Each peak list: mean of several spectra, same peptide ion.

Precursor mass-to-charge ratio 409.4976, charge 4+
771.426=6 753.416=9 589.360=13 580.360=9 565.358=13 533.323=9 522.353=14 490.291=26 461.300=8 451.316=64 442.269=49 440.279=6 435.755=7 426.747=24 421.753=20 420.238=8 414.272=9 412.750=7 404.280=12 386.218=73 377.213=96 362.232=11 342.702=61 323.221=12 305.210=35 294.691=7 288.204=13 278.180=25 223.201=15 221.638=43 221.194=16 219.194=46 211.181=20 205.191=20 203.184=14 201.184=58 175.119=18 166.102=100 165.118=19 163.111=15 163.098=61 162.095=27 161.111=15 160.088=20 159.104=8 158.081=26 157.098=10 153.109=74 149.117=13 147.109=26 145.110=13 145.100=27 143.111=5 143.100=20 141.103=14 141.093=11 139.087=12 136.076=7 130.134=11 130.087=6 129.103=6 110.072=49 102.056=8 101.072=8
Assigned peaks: y1 451.32, y2 565.36, b1 442.27, b1^2+ 221.64, b2^2+ 278.18, b3^2+ 342.70, b4 771.43, b4^2+ 386.22, b5^2+ 435.76, b4-H2O 753.42, b4-H2O^2+ 377.21, b5-H2O^2+ 426.75, a1 414.27, E immonium 102.06, H immonium 110.07, tag ion 305.21
Match: (itraq8)-HLESVVTNK(itraq8) (confident)
Modified residues: an iTRAQ 8-plex tag on the N-terminus and an iTRAQ 8-plex tag on K9
Matched intensity: 38%
Protein: UPF0325 protein YaeH (yaeH, P62768)
Residues: 106-114
Protein's organism: Escherichia coli

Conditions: The sample under study is from Escherichia coli. Fragmented using HCD.